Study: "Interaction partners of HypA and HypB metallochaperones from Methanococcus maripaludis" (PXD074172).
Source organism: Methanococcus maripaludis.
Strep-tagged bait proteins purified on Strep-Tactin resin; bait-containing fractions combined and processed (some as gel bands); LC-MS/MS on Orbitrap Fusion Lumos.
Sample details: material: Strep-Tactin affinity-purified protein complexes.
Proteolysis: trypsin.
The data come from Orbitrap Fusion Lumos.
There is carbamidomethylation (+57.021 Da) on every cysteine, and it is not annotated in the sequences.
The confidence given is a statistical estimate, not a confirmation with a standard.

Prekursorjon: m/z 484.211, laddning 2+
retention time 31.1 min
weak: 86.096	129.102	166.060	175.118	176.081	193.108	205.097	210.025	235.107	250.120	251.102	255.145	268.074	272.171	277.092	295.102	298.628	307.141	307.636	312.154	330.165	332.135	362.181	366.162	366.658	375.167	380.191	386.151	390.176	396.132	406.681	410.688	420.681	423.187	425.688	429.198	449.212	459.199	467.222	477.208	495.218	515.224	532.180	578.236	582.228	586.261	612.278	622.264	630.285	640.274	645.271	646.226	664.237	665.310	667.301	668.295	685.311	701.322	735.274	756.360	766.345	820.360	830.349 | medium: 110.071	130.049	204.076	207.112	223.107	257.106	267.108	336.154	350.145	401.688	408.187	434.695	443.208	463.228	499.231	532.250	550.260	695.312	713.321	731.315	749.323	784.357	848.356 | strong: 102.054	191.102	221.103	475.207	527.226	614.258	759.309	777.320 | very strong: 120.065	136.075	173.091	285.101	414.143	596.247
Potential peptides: {"M(ox)HELSYAT": 0.95, "MH(ox)ELSYAT": 0.05}
The site of the modification is ambiguous.
Modified residues: oxidation on M1
Elemental formula: C41H62N10O15S
Matched intensity: 81%
Backbone bonds with an ion: 6 of 7
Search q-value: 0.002
Species: Methanococcus maripaludis
Observed mass: 966.407 Da
Fragment assignments (first sequence): 120.065 y1+; 136.075 immonium Y; 173.091 y2-H2O+; 414.143 b3+; 285.101 b2+; 596.247 b5-H2O+; 759.309 b6-H2O+; 614.258 b5+; 527.226 b4+; 221.103 b2-CH4SO+; 475.207 prec-H2O++; 191.102 y2+; 102.054 y1-H2O+; 777.320 b6+; 848.356 b7+; 350.145 b3-CH4SO+; 336.154 y3-H2O+; 110.071 immonium H; 749.323 a6+; 713.321 b6-CH4SO+; 401.688 y7-H2O++; 784.357 b7-CH4SO+; 267.108 HE internal; 223.107 SY-CO internal; 499.231 a4+; 550.260 b5-CH4SO+; 207.112 YA-CO internal; 463.228 b4-CH4SO+; 257.106 a2+; 362.181 HEL-H2O internal; 86.096 immonium L/I; 820.360 a7+; 396.132 b3-H2O+; 830.349 b7-H2O+; 380.191 HEL internal; 251.102 SY internal; 423.187 y4-H2O+; 235.107 YA internal; 586.261 a5+; 312.154 ELS-H2O internal; 665.310 y6-H2O+; 307.636 b5++; 330.165 ELS internal; 386.151 a3+; 298.628 b5-H2O++; 467.222 HELS internal